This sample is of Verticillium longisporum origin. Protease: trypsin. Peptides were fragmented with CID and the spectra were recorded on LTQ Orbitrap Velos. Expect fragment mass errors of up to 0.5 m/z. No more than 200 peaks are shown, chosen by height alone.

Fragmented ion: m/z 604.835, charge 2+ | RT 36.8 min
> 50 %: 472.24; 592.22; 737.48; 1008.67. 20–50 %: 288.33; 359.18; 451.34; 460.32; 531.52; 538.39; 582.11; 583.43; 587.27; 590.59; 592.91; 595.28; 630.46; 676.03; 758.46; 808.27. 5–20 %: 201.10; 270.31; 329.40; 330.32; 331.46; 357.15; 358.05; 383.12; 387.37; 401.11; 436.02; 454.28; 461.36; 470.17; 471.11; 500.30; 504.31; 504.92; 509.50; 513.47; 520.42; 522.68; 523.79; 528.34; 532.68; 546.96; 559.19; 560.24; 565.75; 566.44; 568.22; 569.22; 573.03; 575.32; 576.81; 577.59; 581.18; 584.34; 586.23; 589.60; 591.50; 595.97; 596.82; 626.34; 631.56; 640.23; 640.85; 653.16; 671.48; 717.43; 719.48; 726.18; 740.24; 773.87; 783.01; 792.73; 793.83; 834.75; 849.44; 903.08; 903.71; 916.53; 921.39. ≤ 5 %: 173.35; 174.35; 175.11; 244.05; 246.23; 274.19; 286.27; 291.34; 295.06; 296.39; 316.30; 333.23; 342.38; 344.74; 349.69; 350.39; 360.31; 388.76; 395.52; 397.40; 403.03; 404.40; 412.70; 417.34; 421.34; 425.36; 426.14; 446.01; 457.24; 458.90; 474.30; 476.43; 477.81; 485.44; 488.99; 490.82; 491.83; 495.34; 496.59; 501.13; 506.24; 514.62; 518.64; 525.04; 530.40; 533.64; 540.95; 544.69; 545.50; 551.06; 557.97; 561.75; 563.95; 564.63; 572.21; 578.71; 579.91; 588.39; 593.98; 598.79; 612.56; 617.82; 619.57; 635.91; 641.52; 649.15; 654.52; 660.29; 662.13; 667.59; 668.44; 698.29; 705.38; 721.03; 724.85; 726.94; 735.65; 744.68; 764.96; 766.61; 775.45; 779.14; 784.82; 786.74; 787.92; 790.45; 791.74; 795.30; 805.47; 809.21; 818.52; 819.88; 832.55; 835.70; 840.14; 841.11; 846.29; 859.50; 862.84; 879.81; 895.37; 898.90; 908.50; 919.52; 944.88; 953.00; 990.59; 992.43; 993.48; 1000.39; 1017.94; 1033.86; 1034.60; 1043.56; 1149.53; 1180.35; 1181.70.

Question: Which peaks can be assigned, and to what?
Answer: [(175.11, "y1 +R"), (451.34, "y3 +YL"), (538.39, "y4 +S"), (737.48, "y6 +QA"), (1008.67, "y9 +SLA"), (504.92, "y9 2+"), (201.10, "b2 +SI"), (472.24, "b5 +SLA"), (671.48, "b7 +QA"), (758.46, "b8 +S"), (1034.60, "b10 +YL"), (719.48, "y6-H2O"), (990.59, "y9-H2O"), (454.28, "b5-H2O"), (583.43, "b6-NH3"), (288.33, "y2 or b3"), (595.97, "precursor-H2O 2+"), (584.34, "b6-NH3 isotope")]

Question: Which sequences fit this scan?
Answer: SISLAQASYLR
Estimated confidence: 99%